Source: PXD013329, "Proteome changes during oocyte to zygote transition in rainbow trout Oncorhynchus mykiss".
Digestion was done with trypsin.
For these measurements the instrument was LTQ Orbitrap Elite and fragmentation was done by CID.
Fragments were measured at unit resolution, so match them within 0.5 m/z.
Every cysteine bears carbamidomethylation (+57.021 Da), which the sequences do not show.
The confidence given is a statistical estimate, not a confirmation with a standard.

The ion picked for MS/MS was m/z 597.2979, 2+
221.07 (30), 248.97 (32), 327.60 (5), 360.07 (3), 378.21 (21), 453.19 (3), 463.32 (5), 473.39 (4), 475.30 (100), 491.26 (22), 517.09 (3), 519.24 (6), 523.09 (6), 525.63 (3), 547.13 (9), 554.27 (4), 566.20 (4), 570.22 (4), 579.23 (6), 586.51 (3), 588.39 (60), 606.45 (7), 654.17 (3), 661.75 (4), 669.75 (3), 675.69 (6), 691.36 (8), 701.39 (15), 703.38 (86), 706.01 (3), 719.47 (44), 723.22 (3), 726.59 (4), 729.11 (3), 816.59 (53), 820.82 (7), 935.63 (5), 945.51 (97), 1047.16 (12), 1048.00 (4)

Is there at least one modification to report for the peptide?
The answer is no.

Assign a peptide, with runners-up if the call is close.
1. TFEIDLPACK | 99%

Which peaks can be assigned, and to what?
m/z 221.07: a2
m/z 248.97: b2
m/z 378.21: b3 or y3
m/z 463.32: a4
m/z 475.30: y4
m/z 491.26: b4
m/z 547.13: y9(2+)
m/z 606.45: b5
m/z 691.36: a6
m/z 701.39: b6-18
m/z 703.38: y6
m/z 719.47: b6
m/z 816.59: y7
m/z 945.51: y8

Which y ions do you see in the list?
y4, y6, y7, y8 and y9.

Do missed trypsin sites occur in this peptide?
There are none.